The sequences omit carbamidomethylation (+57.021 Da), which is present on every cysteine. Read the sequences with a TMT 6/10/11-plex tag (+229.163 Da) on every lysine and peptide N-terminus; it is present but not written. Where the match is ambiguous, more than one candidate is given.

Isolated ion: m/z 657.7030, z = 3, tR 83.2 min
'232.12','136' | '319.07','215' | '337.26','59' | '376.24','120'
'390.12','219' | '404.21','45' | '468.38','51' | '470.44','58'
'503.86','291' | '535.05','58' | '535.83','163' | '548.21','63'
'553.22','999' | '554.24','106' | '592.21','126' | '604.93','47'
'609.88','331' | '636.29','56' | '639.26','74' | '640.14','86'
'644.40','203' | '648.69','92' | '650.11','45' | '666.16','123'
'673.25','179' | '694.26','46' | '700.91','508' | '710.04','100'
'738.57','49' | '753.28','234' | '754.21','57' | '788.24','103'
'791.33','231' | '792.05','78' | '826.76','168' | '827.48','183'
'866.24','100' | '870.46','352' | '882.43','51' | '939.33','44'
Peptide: MYVAIQAVLSLYASGR
Est. probability: 0.99
Mods: only the fixed ones
Formula: C87[13C]4H148N21[15N]O24S
Calculated monoisotopic mass: 1970.0862 Da
Precursor error: +0.5 ppm
Matched intensity: 70%
Bonds covered: 8 of 15
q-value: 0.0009
Observed mass: 1970.087 Da
Termini: one end was not made by the enzyme
Fragment matches:
mz,ion
232.12,y(2)
319.07,y(3)
390.12,y(4)
553.22,y(5)
753.28,y(7)
866.24,y(8)
639.26,y(12)^2+
694.26,b(4)
503.86,b(7)^2+
609.88,b(9)^2+
710.04,b(11)^2+
791.33,b(12)^2+
826.76,b(13)^2+
870.46,b(14)^2+
644.40,b(10)-18^2+
700.91,b(11)-18^2+
554.24,y(5) iso1
754.21,y(7) iso1

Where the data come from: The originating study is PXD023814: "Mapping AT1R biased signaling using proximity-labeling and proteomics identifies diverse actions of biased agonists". The origin of the sample is Homo sapiens. Doxycycline-induced AT1R-APEX cells, biotin-phenol/H2O2 labeling, TCA precipitation, streptavidin enrichment, LysC/trypsin on-bead digestion, SL-TMT labeling and pooling, Sep-Pak C18; Orbitrap Fusion / Fusion Lumos LC-MS/MS. Sample conditions: material: cells (streptavidin-enriched proximity-labeled proteins); genotype: doxycycline-inducible AT1R-APEX overexpression; extract: biotin-streptavidin enrichment; method: TMT multiplexed labeling, Orbitrap. The sample was digested using trypsin. Acquired with CID fragmentation. Fragment masses are of low resolution, good to about 0.5 m/z.